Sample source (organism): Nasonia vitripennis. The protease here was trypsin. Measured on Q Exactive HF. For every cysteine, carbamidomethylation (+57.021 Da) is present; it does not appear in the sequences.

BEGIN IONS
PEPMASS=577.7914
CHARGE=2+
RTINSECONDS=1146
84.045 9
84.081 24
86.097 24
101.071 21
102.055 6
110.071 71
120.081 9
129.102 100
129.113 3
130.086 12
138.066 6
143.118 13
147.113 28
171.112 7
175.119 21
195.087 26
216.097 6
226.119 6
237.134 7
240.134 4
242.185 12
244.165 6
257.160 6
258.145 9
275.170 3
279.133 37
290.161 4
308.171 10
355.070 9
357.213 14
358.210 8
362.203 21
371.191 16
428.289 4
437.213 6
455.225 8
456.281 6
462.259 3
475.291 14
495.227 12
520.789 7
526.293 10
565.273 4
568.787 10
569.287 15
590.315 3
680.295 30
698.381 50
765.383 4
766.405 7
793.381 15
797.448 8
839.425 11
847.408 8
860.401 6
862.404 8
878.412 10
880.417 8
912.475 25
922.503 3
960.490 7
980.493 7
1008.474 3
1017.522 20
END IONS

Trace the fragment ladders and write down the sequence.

The neutral mass of the precursor (m/z 577.7914, 2+) is 1153.568 Da.

The y series goes from the C-terminus, and its starting value is water plus a proton (19.018):
y1 147.113: +128.095 = K
y2 275.170: +128.057 = Q
y3 362.203: +87.033 = S
y4 475.291: +113.088 = L/I
y5 590.315: +115.024 = D
y7 847.408: +257.093 = a gap consistent with C(+57.02) + P, or E + Q
y8 960.490: +113.082 = L/I
y9 1017.522: +57.032 = G
From the last y ion up to MH+: 137.05 = H

b series, read from the N-terminus, starting from a proton (1.007):
b2 195.087: +194.080 = a gap consistent with G + H
b3 308.171: +113.084 = L/I
b4 437.213: +129.042 = E
b5 565.273: +128.060 = Q
b6 680.295: +115.022 = D
b7 793.381: +113.086 = L/I
b8 880.417: +87.036 = S
b9 1008.474: +128.057 = Q
Last b ion to MH+ minus water: 128.09 = K

Matched to HGLEQDISQK, 1153.573 Da calc. The steps do not tell L from I, so the letters chosen there are not shown by the ladders.

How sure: confident, 99%
Peak assignments:
ion	m/z
y1-H2O	129.102
imm. H	110.071
b6	680.295
y1	147.113
b2	195.087
imm. K-NH3	84.081
imm. L/I	86.097
imm. Q	101.071
y3	362.203
y9	1017.522
LEQ internal	371.191
b7	793.381
parent-NH3(2+)	569.287
y4	475.291
GL-CO internal	143.118
y1-NH3	130.086
b3	308.171
parent-H2O(2+)	568.787
y2-NH3	258.145
imm. E-H2O	84.045
y7	847.408
b8	880.417
b8-H2O	862.404
GL internal	171.112
y8	960.490
b4	437.213
imm. E	102.055
y2-H2O	257.160
SQ internal	216.097
b3-H2O	290.161
b5	565.273
a7	765.383
y2	275.170
b9	1008.474
y5	590.315
Likely also present: LKDVPTAANPK, 2+, precursor 577.33. Ions: b2 242.185, y2 244.165, b3 357.213, y3 358.210, b4 456.281, y7 698.381, y8 797.448, y9 912.475